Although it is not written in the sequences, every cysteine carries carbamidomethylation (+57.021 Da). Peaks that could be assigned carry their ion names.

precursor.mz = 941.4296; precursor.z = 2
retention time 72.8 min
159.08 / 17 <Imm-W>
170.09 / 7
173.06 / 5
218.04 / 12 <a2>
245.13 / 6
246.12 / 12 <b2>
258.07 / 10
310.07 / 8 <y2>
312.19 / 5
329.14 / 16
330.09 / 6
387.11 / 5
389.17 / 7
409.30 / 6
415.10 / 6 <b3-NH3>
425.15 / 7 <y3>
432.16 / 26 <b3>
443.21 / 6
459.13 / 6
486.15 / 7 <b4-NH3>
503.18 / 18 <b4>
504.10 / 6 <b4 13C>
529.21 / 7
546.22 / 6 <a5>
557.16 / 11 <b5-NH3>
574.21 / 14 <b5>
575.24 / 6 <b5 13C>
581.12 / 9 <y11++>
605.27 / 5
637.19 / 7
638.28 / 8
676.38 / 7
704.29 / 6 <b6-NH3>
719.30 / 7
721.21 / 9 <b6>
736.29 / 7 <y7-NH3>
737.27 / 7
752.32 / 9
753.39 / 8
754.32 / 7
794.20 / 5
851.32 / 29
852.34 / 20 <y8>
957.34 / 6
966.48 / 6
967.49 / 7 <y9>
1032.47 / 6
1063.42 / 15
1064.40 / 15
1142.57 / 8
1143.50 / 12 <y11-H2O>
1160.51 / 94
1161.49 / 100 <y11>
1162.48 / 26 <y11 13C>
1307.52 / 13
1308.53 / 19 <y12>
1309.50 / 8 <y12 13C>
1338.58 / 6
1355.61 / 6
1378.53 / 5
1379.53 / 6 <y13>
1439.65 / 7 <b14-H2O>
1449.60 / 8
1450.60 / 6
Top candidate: NMWAAFPPDVGGN(+0.98)VDYK
Confidence: 0.50
Other contenders: NMWAAFPPDVGGNVDYK at M+1 - 0.25
A deamidated peptide is hard to tell from a heavier isotope of the unmodified one.
Measured neutral mass: 1880.845 Da

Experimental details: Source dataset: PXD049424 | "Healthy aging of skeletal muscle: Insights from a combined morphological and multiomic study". Organism of origin: Homo sapiens. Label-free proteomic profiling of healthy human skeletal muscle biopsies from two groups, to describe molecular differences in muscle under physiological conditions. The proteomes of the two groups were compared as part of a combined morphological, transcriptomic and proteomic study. The peptides result from digestion with trypsin. Instrument: Orbitrap Fusion Lumos (fragmentation by HCD). MS2 resolution: low (0.5 m/z tolerance).